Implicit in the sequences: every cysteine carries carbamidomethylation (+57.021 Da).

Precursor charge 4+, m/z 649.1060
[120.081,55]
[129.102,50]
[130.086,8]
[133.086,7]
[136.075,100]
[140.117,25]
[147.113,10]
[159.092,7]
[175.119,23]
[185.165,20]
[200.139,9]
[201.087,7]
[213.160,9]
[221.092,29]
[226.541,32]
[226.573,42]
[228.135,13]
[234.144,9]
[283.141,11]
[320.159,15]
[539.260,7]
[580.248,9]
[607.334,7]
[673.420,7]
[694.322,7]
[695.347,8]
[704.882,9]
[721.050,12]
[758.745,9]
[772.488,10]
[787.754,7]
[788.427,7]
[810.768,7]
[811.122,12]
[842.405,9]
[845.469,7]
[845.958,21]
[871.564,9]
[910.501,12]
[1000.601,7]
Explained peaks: imm(Y) at 136.075, b2 at 221.092, y1 at 175.119, y15²⁺ at 845.958, internal VI-CO at 185.165, b3 at 320.159, internal IN at 228.135, y19³⁺ at 721.050, internal PAN at 283.141, y6 at 772.488, y20³⁺ at 758.745, y3-NH3²⁺ at 200.139, y12²⁺ at 704.882, y7 at 871.564, internal VI at 213.160, imm(W) at 159.092, y5 at 673.420, y14-H2O²⁺ at 788.427, y22³⁺ at 810.768, y8 at 1000.601
Likeliest peptide: YGVINLDKPANPSSHEVVAWIKR (99%)
Modified residues: none; Formula: C118H185N33O33; Mass error: +5.3 ppm; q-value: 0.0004; Observed mass: 2592.395 Da; Order not shown by the fragments: N5-K8, P9-N11, P12-H15, A19-K22

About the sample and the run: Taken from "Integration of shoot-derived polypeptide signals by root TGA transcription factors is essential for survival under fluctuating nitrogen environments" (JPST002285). Sampled organism(s): Arabidopsis thaliana. The proteins underwent trypsin digestion. Fragmentation by HCD; spectra measured on Orbitrap Exploris 480.